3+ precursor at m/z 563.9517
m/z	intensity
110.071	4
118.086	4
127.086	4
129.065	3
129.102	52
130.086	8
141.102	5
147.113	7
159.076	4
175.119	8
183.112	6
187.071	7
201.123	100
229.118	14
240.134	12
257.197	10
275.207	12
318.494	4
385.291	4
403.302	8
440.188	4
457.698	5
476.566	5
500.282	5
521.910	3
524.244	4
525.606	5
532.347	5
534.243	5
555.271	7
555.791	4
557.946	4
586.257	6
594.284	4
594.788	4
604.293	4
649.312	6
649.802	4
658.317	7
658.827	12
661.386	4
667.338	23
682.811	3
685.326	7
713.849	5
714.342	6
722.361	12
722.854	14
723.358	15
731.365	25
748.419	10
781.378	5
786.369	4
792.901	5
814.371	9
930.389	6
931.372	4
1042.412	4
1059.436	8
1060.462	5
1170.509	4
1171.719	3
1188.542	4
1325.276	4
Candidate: DLQGRDEQSEEKKK
Estimated confidence: 99%
Molecular formula: C68H116N22O28 | Calculated monoisotopic mass: 1688.8329 Da | Error: +0.2 ppm | Intensity explained: 64% | Protein's organism: Homo sapiens | Observed mass: 1688.833 Da | Residues whose order the peaks leave open: G4-D6
Labelled peaks: 147.11 = y1 | 275.21 = y2 | 403.30 = y3 | 532.35 = y4 | 661.39 = y5 | 748.42 = y6 | 667.34 = y11(2+) | 731.37 = y12(2+) | 525.61 = y13(3+) | 229.12 = b2 | 685.33 = b6 | 814.37 = b7 | 129.10 = y1-H2O | 130.09 = y1-NH3 | 257.20 = y2-H2O | 385.29 = y3-H2O | 658.83 = y11-NH3(2+) | 722.36 = y12-H2O(2+) | 722.85 = y12-NH3(2+) | 201.12 = a2 | 786.37 = a7 | 557.95 = parent-H2O(3+) | 723.36 = y12-NH3(2+) isotope

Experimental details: Sample organism: Homo sapiens. Experimental condition: clinical group: histologically normal; time: adult; material: urinary bladder; extract: SDS-PAGE gel protein fractionation; method: gel fractionation, LTQ Orbitrap Elite; fraction: 11. Cleaved with trypsin. Fragmentation used: HCD.